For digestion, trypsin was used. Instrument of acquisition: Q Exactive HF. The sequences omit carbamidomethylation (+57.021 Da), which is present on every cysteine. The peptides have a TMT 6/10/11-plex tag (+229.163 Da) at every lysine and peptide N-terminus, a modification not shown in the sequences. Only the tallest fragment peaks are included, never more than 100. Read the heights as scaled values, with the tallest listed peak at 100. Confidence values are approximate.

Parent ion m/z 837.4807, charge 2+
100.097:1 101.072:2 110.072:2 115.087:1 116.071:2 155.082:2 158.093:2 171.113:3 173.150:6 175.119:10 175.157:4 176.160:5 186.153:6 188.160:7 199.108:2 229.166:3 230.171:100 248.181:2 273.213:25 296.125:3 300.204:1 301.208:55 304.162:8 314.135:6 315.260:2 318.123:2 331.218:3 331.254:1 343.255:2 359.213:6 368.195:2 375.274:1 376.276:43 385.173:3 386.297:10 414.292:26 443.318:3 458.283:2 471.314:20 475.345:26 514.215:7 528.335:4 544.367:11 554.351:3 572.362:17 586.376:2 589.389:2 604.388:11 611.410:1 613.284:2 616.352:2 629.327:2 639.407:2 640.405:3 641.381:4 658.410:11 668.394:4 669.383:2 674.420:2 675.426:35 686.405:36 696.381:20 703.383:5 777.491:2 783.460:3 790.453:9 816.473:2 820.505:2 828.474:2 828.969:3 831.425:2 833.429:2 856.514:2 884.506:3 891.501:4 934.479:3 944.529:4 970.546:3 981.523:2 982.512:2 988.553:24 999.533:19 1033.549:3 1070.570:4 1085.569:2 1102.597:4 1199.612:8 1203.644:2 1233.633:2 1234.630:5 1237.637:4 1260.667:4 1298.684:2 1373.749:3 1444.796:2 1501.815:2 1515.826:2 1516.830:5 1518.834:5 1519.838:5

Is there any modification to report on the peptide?
The answer is yes: deamidation on N8.

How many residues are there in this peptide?
The peptide is 12 residues long.

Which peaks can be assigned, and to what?
376.276: y1 +K, 475.345: y2 +V, 604.388: y3 +E, 675.426: y4 +A, 790.453: y5 +N[+0.9840], 891.501: y6 +T, 988.553: y7 +P, 1102.597: y8 +N, 1203.644: y9 +T, 1260.667: y10 +G, 1373.749: y11 +L, 301.208: b1 +A, 414.292: b2 +L, 471.314: b3 +G, 572.362: b4 +T, 686.405: b5 +N, 783.460: b6 +P, 884.506: b7 +T, 999.533: b8 +N[+0.9840], 1070.570: b9 +A, 1199.612: b10 +E, 1298.684: b11 +V, 586.376: y3-H2O, 970.546: y7-H2O, 1085.569: y8-NH3, 554.351: b4-H2O, 668.394: b5-H2O, 669.383: b5-NH3, 981.523: b8-H2O, 982.512: b8-NH3, 273.213: a1, 386.297: a2, 443.318: a3, 544.367: a4, 658.410: a5, 856.514: a7, 828.474: p-H2O²⁺, 828.969: p-NH3²⁺, 171.113: int. LG, 199.108: int. PT, 296.125: int. PTN[+0.9840]-H2O, 314.135: int. PTN[+0.9840], 385.173: int. PTN[+0.9840]A, 514.215: int. PTN[+0.9840]AE, 613.284: int. PTN[+0.9840]AEV, 230.171: cleaved tag

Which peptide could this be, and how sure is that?
ALGTNPTN[+0.9840]AEVK [99%]

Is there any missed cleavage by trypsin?
Zero missed sites.